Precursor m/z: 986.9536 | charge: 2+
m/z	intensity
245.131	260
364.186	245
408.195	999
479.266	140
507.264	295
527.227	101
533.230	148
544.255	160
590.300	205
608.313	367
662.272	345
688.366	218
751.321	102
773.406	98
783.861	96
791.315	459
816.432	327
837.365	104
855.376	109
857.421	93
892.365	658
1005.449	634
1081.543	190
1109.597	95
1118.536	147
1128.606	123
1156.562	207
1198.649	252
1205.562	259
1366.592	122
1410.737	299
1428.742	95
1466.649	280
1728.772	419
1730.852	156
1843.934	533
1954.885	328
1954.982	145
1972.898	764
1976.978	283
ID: MIYVTC[+57.0215]SLLTEENEDR
Est. probability: 0.99
Formula: C82H133N21O31S2
Calculated mass: 1971.8918 Da
Precursor error: +0.4 ppm
Intensity explained: 65%
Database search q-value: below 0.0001
Stretches of unproven order: M1-I2, N13-R16
Matched peaks: 245.131 b(2)+; 364.186 internal YVT; 408.195 b(3)+; 479.266 a(4)+; 507.264 b(4)+; 533.230 y(4)+; 590.300 b(5)-H2O+; 608.313 b(5)+; 662.272 y(5)+; 791.315 y(6)+; 837.365 b(7)-H2O+; 855.376 b(7)+; 892.365 y(7)+; 1005.449 y(8)+; 1081.543 b(9)+; 1118.536 y(9)+; 1205.562 y(10)+; 1466.649 y(12)+; 1728.772 y(14)+; 1972.898 p+

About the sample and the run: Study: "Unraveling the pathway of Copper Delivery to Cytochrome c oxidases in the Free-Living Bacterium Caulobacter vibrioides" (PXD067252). The origin of the sample is Caulobacter vibrioides NA1000. Protease used: trypsin. The mass spectrometer was timsTOF Pro.